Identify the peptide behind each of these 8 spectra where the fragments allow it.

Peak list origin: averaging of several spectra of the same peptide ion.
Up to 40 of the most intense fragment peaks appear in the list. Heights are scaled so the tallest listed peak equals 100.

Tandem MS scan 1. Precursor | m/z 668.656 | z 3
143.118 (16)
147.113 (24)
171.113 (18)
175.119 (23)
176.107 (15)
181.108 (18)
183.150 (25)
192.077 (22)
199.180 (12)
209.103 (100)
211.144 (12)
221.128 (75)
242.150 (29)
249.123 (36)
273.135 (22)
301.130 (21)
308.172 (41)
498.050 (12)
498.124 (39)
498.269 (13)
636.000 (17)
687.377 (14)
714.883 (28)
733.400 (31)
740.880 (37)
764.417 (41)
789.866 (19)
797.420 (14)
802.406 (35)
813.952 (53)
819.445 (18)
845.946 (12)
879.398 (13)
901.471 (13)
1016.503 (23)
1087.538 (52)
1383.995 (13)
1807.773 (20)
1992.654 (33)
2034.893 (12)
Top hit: GASPLSAGDVTNDLS[+79.9663]HVRK (0.70); alternatively GASPLS[+79.9663]AGDVTNDLSHVRK (0.10); alternatively GASPLSAGDVT[+79.9663]NDLSHVRK (0.10)
Species: Escherichia coli
What each peak is under the best match:
143.118 (16) (unknown)
147.113 (24) (y1+)
171.113 (18) (unknown)
175.119 (23) (unknown)
176.107 (15) (unknown)
181.108 (18) (unknown)
183.150 (25) (unknown)
192.077 (22) (unknown)
199.180 (12) (unknown)
209.103 (100) (unknown)
211.144 (12) (unknown)
221.128 (75) (unknown)
242.150 (29) (unknown)
249.123 (36) (unknown)
273.135 (22) (unknown)
301.130 (21) (unknown)
308.172 (41) (unknown)
498.050 (12) (unknown)
498.124 (39) (unknown)
498.269 (13) (unknown)
636.000 (17) (precursor-H3PO4+++)
687.377 (14) (unknown)
714.883 (28) (unknown)
733.400 (31) (unknown)
740.880 (37) (y14-H3PO4++)
764.417 (41) (unknown)
789.866 (19) (y14++)
797.420 (14) (y15-H3PO4++)
802.406 (35) (y6-NH3+)
813.952 (53) (unknown)
819.445 (18) (y6+)
845.946 (12) (y16-H3PO4++)
879.398 (13) (unknown)
901.471 (13) (unknown)
1016.503 (23) (unknown)
1087.538 (52) (unknown)
1383.995 (13) (unknown)
1807.773 (20) (unknown)
1992.654 (33) (unknown)
2034.893 (12) (unknown)

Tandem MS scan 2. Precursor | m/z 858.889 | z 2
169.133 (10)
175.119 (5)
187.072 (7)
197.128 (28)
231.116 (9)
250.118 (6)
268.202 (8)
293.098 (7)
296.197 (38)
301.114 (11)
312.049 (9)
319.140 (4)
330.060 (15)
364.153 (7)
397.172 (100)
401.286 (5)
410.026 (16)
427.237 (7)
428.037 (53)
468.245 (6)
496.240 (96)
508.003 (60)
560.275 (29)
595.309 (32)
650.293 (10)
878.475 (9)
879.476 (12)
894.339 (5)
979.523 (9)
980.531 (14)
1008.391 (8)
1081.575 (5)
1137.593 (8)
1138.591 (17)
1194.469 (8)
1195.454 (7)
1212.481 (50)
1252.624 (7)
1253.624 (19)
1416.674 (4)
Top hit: GEN[+0.9840]YDGTTGSFADLLR (0.90)
Species: Escherichia coli
Stretches of unproven order: G1-E2, N3-Y4, G6-T7, G9-D13
What each peak is:
169.133 (10) (unknown)
175.119 (5) (y1+)
187.072 (7) (b2+)
197.128 (28) (unknown)
231.116 (9) (unknown)
250.118 (6) (unknown)
268.202 (8) (unknown)
293.098 (7) (unknown)
296.197 (38) (unknown)
301.114 (11) (unknown)
312.049 (9) (unknown)
319.140 (4) (unknown)
330.060 (15) (unknown)
364.153 (7) (unknown)
397.172 (100) (unknown)
401.286 (5) (y3+)
410.026 (16) (unknown)
427.237 (7) (unknown)
428.037 (53) (unknown)
468.245 (6) (unknown)
496.240 (96) (unknown)
508.003 (60) (unknown)
560.275 (29) (unknown)
595.309 (32) (unknown)
650.293 (10) (unknown)
878.475 (9) (y8+)
879.476 (12) (unknown)
894.339 (5) (unknown)
979.523 (9) (y9+)
980.531 (14) (unknown)
1008.391 (8) (unknown)
1081.575 (5) (unknown)
1137.593 (8) (y11+)
1138.591 (17) (unknown)
1194.469 (8) (unknown)
1195.454 (7) (unknown)
1212.481 (50) (unknown)
1252.624 (7) (y12+)
1253.624 (19) (unknown)
1416.674 (4) (unknown)

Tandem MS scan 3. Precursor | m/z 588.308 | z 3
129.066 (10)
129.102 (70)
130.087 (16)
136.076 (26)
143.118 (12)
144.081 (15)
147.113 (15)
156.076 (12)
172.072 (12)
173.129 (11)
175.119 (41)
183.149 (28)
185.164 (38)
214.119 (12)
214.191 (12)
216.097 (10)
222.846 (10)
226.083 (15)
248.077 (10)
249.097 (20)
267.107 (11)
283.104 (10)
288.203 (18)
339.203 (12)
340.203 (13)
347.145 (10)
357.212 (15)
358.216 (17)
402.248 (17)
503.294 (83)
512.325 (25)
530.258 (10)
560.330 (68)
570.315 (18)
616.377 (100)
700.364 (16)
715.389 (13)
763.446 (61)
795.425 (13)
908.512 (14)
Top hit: GASKGEGLGN[+0.9840]QFLTNIR (0.99)
Species: Escherichia coli
Stretches of unproven order: G1-A2, K4-E6, G7-L8, G9-Q11
What each peak is:
129.066 (10) (b2+)
129.102 (70) (unknown)
130.087 (16) (unknown)
136.076 (26) (unknown)
143.118 (12) (unknown)
144.081 (15) (unknown)
147.113 (15) (unknown)
156.076 (12) (unknown)
172.072 (12) (unknown)
173.129 (11) (unknown)
175.119 (41) (y1+)
183.149 (28) (unknown)
185.164 (38) (unknown)
214.119 (12) (unknown)
214.191 (12) (unknown)
216.097 (10) (b3+)
222.846 (10) (unknown)
226.083 (15) (unknown)
248.077 (10) (unknown)
249.097 (20) (unknown)
267.107 (11) (unknown)
283.104 (10) (unknown)
288.203 (18) (y2+)
339.203 (12) (unknown)
340.203 (13) (unknown)
347.145 (10) (unknown)
357.212 (15) (unknown)
358.216 (17) (unknown)
402.248 (17) (y3+)
503.294 (83) (y4+)
512.325 (25) (unknown)
530.258 (10) (b6+)
560.330 (68) (unknown)
570.315 (18) (unknown)
616.377 (100) (y5+)
700.364 (16) (b8+)
715.389 (13) (unknown)
763.446 (61) (y6+)
795.425 (13) (unknown)
908.512 (14) (unknown)

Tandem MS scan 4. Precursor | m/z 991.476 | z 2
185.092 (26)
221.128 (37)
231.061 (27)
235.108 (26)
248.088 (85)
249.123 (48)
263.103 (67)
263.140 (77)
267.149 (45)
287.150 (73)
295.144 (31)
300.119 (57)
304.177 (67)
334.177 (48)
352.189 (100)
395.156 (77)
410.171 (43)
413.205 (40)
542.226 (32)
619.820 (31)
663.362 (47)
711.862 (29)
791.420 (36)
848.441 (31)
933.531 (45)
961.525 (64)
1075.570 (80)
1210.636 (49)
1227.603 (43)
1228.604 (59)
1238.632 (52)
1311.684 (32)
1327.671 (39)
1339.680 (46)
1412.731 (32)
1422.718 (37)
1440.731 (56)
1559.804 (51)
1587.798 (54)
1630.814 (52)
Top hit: FRPYVGAGINYTTFFDN (0.99)
Species: Escherichia coli
Stretches of unproven order: F1-R2, P3-V5, G6-A7, D16-N17
What each peak is:
185.092 (26) (unknown)
221.128 (37) (int TF-CO)
231.061 (27) (y2-NH3+)
235.108 (26) (int FD-CO)
248.088 (85) (y2+)
249.123 (48) (int TF)
263.103 (67) (int FD)
263.140 (77) (int YV)
267.149 (45) (int FF-CO)
287.150 (73) (b2-NH3+)
295.144 (31) (int FF)
300.119 (57) (unknown)
304.177 (67) (b2+)
334.177 (48) (unknown)
352.189 (100) (unknown)
395.156 (77) (y3+)
410.171 (43) (int FFD)
413.205 (40) (unknown)
542.226 (32) (y4+)
619.820 (31) (b11++)
663.362 (47) (b5+)
711.862 (29) (b13-H2O++)
791.420 (36) (b7+)
848.441 (31) (b8+)
933.531 (45) (a9+)
961.525 (64) (b9+)
1075.570 (80) (b10+)
1210.636 (49) (a11+)
1227.603 (43) (unknown)
1228.604 (59) (unknown)
1238.632 (52) (b11+)
1311.684 (32) (a12+)
1327.671 (39) (unknown)
1339.680 (46) (b12+)
1412.731 (32) (a13+)
1422.718 (37) (b13-H2O+)
1440.731 (56) (b13+)
1559.804 (51) (a14+)
1587.798 (54) (b14+)
1630.814 (52) (unknown)

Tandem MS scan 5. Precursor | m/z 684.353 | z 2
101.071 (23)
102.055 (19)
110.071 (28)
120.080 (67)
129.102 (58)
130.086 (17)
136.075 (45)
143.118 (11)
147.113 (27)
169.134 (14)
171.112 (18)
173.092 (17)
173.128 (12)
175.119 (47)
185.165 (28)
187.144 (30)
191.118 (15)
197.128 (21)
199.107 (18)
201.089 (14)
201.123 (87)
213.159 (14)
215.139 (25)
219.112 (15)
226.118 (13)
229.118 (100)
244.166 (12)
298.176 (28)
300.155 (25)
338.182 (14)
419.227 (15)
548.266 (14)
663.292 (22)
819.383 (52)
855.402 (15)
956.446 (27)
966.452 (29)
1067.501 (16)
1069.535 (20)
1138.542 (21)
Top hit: FASSQLM[+15.9949]VEAIR (0.60); alternatively TAFKDTVIDMAR (0.10)
What each peak is under the best match:
101.071 (23) (immonium Q)
102.055 (19) (immonium E)
110.071 (28) (unknown)
120.080 (67) (immonium F)
129.102 (58) (unknown)
130.086 (17) (unknown)
136.075 (45) (unknown)
143.118 (11) (unknown)
147.113 (27) (unknown)
169.134 (14) (unknown)
171.112 (18) (unknown)
173.092 (17) (unknown)
173.128 (12) (unknown)
175.119 (47) (y1+)
185.165 (28) (unknown)
187.144 (30) (unknown)
191.118 (15) (a2+)
197.128 (21) (unknown)
199.107 (18) (unknown)
201.089 (14) (unknown)
201.123 (87) (unknown)
213.159 (14) (unknown)
215.139 (25) (unknown)
219.112 (15) (b2+)
226.118 (13) (unknown)
229.118 (100) (unknown)
244.166 (12) (unknown)
298.176 (28) (unknown)
300.155 (25) (unknown)
338.182 (14) (unknown)
419.227 (15) (unknown)
548.266 (14) (unknown)
663.292 (22) (unknown)
819.383 (52) (unknown)
855.402 (15) (unknown)
956.446 (27) (unknown)
966.452 (29) (unknown)
1067.501 (16) (unknown)
1069.535 (20) (unknown)
1138.542 (21) (unknown)

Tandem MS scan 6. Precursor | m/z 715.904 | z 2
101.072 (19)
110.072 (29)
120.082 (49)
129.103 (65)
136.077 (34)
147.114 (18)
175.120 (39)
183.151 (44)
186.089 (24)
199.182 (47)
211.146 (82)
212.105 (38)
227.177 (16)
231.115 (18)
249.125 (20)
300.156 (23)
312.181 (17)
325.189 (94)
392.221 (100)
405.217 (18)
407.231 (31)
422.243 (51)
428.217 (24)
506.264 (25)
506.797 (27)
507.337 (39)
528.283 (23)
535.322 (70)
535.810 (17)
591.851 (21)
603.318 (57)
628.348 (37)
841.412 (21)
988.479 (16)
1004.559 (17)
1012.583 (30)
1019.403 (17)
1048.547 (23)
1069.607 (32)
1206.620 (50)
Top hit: FTLGPEAVVDKVR (0.90)
Species: Escherichia coli
Stretches of unproven order: F1-T2, P5-V12
What each peak is:
101.072 (19) (unknown)
110.072 (29) (unknown)
120.082 (49) (immonium F)
129.103 (65) (unknown)
136.077 (34) (unknown)
147.114 (18) (unknown)
175.120 (39) (y1+)
183.151 (44) (unknown)
186.089 (24) (unknown)
199.182 (47) (unknown)
211.146 (82) (unknown)
212.105 (38) (unknown)
227.177 (16) (unknown)
231.115 (18) (b2-H2O+)
249.125 (20) (b2+)
300.156 (23) (int EAV)
312.181 (17) (unknown)
325.189 (94) (unknown)
392.221 (100) (unknown)
405.217 (18) (unknown)
407.231 (31) (unknown)
422.243 (51) (unknown)
428.217 (24) (unknown)
506.264 (25) (unknown)
506.797 (27) (y9++)
507.337 (39) (unknown)
528.283 (23) (unknown)
535.322 (70) (unknown)
535.810 (17) (unknown)
591.851 (21) (y11++)
603.318 (57) (unknown)
628.348 (37) (unknown)
841.412 (21) (unknown)
988.479 (16) (unknown)
1004.559 (17) (unknown)
1012.583 (30) (y9+)
1019.403 (17) (unknown)
1048.547 (23) (unknown)
1069.607 (32) (y10+)
1206.620 (50) (unknown)

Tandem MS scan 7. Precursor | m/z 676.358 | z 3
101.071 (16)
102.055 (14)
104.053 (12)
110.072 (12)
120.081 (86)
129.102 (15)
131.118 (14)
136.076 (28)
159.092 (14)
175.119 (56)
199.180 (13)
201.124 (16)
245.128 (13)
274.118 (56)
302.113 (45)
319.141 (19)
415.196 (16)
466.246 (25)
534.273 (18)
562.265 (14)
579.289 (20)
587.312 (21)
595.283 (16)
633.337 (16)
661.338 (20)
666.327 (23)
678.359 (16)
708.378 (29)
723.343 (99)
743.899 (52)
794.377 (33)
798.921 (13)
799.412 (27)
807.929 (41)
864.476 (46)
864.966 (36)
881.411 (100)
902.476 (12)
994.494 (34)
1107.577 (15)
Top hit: FGN[+0.9840]FLVLQLLSAGAEYQR (0.55); alternatively FGNFLVLQ[+0.9840]LLSAGAEYQR (0.40)
Species: Escherichia coli
What each peak is under the best match:
101.071 (16) (immonium Q)
102.055 (14) (immonium E)
104.053 (12) (unknown)
110.072 (12) (unknown)
120.081 (86) (immonium F)
129.102 (15) (unknown)
131.118 (14) (unknown)
136.076 (28) (immonium Y)
159.092 (14) (unknown)
175.119 (56) (y1+)
199.180 (13) (unknown)
201.124 (16) (int LS)
245.128 (13) (unknown)
274.118 (56) (unknown)
302.113 (45) (b3-H2O+)
319.141 (19) (unknown)
415.196 (16) (unknown)
466.246 (25) (y3+)
534.273 (18) (unknown)
562.265 (14) (b5-H2O+)
579.289 (20) (unknown)
587.312 (21) (unknown)
595.283 (16) (y4+)
633.337 (16) (unknown)
661.338 (20) (b6-H2O+)
666.327 (23) (y5+)
678.359 (16) (unknown)
708.378 (29) (unknown)
723.343 (99) (y6+)
743.899 (52) (unknown)
794.377 (33) (y7+)
798.921 (13) (unknown)
799.412 (27) (unknown)
807.929 (41) (unknown)
864.476 (46) (unknown)
864.966 (36) (unknown)
881.411 (100) (y8+)
902.476 (12) (b8-H2O+)
994.494 (34) (y9+)
1107.577 (15) (y10+)

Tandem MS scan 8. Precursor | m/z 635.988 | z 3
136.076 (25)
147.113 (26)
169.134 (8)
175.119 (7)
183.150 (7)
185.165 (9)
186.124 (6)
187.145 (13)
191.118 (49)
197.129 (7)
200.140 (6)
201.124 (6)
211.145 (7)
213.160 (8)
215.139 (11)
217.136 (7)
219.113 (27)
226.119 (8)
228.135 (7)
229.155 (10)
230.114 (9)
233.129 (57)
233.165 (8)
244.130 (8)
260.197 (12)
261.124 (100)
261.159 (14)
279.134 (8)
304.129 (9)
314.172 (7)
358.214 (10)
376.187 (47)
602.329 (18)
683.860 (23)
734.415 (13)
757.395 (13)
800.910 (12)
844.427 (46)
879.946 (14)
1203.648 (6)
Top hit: FASSFYGPFREAAGSALK (0.90)
Species: Escherichia coli
Stretches of unproven order: G7-A16
What each peak is:
136.076 (25) (immonium Y)
147.113 (26) (y1+)
169.134 (8) (unknown)
175.119 (7) (unknown)
183.150 (7) (unknown)
185.165 (9) (unknown)
186.124 (6) (unknown)
187.145 (13) (unknown)
191.118 (49) (a2+)
197.129 (7) (unknown)
200.140 (6) (unknown)
201.124 (6) (y4-NH3++)
211.145 (7) (unknown)
213.160 (8) (unknown)
215.139 (11) (unknown)
217.136 (7) (unknown)
219.113 (27) (b2+)
226.119 (8) (unknown)
228.135 (7) (unknown)
229.155 (10) (unknown)
230.114 (9) (unknown)
233.129 (57) (unknown)
233.165 (8) (unknown)
244.130 (8) (unknown)
260.197 (12) (y2+)
261.124 (100) (unknown)
261.159 (14) (unknown)
279.134 (8) (unknown)
304.129 (9) (unknown)
314.172 (7) (unknown)
358.214 (10) (unknown)
376.187 (47) (unknown)
602.329 (18) (y12++)
683.860 (23) (y13++)
734.415 (13) (unknown)
757.395 (13) (y14++)
800.910 (12) (y15++)
844.427 (46) (y16++)
879.946 (14) (y17++)
1203.648 (6) (y12+)

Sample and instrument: Sampled organism(s): Escherichia coli. Fragmentation used: HCD.